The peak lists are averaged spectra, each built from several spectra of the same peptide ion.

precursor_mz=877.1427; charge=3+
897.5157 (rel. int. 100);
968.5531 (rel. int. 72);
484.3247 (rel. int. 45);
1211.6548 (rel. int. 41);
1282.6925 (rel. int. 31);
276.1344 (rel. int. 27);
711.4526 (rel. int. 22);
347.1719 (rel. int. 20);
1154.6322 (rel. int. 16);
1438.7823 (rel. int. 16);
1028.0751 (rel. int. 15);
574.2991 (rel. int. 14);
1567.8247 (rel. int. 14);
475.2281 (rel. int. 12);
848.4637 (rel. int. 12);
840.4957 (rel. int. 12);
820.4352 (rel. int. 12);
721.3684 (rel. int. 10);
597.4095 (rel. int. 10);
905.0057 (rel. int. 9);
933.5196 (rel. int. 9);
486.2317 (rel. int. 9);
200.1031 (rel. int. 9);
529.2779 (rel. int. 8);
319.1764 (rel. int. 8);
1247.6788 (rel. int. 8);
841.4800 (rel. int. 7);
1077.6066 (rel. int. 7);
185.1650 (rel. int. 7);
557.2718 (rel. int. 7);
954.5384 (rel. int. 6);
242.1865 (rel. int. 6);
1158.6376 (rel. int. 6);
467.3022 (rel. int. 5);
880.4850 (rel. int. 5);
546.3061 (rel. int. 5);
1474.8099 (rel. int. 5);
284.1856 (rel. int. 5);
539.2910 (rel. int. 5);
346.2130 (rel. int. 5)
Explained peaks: [(242.1865, "LK internal"), (276.1344, "b3"), (319.1764, "a4"), (346.2130, "VFV internal"), (347.1719, "b4"), (467.3022, "y4-NH3"), (484.3247, "y4"), (557.2718, "b6-H2O"), (597.4095, "y5"), (711.4526, "y6"), (840.4957, "y7"), (848.4637, "y16²⁺"), (880.4850, "y8-NH3"), (897.5157, "y8"), (905.0057, "y17²⁺"), (954.5384, "y18²⁺"), (968.5531, "y9"), (1028.0751, "y19²⁺"), (1077.6066, "y20²⁺"), (1154.6322, "y10"), (1211.6548, "y11"), (1282.6925, "y12"), (1438.7823, "y14"), (1567.8247, "y15")]
ID: AGFAQ[Deamidated]VFVLKEGVAGWAGENLPLVR (confidence 0.99)
Mods: deamidation on Q5
Molecular formula: C123H189N31O33
Calculated mass: 2628.4064 Da
Explained intensity: 80%
Bond coverage: 18 of 24
Protein match: Uncharacterized protein YibN (yibN, P0AG27)

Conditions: Derived from Escherichia coli. The fragments were produced by HCD.